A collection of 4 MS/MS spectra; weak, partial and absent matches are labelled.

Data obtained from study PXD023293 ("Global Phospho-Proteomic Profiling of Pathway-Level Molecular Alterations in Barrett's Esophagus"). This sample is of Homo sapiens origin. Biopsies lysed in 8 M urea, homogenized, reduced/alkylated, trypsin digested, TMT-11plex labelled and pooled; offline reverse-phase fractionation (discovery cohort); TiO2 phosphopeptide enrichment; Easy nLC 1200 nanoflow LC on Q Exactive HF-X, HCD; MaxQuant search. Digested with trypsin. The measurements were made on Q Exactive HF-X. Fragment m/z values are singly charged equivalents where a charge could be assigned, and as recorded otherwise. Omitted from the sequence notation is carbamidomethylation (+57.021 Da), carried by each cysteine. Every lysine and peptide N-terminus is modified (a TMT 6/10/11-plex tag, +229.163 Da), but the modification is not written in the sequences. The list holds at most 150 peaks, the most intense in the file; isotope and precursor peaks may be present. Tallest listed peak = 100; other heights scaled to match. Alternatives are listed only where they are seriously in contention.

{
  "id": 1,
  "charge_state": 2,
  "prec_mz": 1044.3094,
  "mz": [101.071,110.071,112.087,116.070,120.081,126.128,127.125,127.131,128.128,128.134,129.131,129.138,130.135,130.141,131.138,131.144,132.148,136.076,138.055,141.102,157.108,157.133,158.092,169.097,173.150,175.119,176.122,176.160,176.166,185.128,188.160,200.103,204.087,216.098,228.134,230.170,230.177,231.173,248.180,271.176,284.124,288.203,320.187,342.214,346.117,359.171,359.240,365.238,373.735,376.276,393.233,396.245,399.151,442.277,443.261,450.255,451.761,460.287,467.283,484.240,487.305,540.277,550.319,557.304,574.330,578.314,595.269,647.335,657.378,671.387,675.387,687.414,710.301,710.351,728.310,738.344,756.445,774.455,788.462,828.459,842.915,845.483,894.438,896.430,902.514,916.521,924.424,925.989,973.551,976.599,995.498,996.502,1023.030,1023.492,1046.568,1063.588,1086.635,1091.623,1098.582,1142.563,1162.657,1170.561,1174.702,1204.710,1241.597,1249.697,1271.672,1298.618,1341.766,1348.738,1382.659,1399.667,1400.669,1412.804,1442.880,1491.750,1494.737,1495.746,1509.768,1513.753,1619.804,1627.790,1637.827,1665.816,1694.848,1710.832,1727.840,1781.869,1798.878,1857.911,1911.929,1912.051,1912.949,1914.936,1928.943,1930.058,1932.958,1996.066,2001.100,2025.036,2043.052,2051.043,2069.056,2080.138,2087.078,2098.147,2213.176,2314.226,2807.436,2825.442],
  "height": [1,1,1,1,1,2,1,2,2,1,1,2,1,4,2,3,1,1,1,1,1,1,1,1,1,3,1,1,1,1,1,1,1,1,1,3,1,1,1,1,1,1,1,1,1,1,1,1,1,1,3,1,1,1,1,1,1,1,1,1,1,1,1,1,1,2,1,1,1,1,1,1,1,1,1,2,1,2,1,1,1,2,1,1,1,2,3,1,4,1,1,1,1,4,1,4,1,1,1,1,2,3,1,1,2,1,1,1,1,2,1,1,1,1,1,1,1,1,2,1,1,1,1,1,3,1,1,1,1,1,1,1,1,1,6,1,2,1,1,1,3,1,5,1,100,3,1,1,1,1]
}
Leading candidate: no reliable match

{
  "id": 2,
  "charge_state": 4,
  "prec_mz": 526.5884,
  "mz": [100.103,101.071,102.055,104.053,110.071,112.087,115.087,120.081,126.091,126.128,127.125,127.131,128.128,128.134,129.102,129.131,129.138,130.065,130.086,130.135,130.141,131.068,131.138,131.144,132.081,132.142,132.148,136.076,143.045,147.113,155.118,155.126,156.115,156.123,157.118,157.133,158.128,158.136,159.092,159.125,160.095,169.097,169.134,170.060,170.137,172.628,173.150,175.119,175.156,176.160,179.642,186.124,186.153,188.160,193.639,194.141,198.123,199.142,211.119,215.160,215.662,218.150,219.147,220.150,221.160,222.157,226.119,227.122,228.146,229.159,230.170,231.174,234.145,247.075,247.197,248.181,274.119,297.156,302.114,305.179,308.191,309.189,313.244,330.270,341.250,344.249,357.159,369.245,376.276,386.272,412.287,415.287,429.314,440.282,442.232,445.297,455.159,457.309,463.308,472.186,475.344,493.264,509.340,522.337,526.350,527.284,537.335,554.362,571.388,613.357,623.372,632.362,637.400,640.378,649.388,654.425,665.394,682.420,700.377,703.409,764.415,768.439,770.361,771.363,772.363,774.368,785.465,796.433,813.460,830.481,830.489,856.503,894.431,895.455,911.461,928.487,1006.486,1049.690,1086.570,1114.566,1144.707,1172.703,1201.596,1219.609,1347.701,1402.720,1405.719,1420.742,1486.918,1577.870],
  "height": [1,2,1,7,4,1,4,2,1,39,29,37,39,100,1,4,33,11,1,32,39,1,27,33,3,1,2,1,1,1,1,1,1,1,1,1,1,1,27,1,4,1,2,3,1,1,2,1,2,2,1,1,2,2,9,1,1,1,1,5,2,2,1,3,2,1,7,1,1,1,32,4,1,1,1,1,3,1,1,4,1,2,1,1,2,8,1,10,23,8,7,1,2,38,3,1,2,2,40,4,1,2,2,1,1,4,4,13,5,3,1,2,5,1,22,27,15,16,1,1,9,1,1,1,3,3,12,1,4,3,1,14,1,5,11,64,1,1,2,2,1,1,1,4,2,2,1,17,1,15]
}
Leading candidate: not identified

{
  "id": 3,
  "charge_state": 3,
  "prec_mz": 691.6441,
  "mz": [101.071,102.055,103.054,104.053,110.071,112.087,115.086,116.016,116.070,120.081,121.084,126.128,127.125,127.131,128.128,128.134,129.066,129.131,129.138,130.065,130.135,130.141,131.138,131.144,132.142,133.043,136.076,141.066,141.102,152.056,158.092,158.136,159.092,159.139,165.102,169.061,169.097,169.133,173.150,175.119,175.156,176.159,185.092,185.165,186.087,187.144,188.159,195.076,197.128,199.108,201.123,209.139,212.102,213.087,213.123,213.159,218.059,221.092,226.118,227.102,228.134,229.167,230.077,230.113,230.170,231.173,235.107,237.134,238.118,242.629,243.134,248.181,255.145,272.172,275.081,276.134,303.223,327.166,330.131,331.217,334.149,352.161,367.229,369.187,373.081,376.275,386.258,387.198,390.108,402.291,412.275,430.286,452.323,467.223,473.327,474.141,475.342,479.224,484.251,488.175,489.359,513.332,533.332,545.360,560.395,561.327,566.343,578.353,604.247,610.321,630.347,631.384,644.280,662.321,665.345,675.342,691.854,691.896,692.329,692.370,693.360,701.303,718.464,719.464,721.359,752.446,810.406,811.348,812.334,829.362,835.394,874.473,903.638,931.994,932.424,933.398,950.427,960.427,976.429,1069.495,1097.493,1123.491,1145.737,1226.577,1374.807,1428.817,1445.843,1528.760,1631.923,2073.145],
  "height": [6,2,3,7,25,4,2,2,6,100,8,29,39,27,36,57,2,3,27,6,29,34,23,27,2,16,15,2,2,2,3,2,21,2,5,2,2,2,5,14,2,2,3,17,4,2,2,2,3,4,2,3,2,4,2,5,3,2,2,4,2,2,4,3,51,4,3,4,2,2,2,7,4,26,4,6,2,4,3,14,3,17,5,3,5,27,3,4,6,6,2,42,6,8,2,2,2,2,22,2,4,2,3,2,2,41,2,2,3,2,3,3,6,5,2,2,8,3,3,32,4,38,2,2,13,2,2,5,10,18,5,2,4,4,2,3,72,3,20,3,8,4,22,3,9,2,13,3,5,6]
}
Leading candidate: unidentified

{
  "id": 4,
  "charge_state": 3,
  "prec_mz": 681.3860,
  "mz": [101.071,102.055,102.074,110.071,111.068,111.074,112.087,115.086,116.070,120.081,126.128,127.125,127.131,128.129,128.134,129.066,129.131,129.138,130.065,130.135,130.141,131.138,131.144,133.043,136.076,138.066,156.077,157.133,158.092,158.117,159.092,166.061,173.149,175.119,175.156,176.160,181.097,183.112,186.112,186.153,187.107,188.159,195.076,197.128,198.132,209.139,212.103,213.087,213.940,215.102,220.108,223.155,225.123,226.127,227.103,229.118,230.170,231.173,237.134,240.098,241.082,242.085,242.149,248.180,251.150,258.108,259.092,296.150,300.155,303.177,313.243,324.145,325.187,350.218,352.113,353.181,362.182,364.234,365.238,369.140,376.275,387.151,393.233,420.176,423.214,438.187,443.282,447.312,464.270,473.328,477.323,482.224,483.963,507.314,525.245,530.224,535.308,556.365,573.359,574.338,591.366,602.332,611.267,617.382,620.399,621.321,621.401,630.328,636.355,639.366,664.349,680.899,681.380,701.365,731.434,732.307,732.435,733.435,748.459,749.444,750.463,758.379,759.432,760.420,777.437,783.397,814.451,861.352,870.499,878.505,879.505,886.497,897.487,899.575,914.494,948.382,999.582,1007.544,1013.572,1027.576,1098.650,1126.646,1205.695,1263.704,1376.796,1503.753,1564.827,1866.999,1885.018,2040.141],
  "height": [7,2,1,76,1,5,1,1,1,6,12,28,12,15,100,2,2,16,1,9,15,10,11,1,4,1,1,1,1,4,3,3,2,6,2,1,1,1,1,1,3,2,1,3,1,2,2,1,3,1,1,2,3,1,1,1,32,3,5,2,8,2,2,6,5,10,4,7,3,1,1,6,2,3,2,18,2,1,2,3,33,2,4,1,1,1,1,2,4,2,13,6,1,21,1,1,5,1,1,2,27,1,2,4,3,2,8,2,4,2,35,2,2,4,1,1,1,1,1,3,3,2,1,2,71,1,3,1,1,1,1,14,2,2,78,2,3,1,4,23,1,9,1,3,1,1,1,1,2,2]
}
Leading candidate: no confident match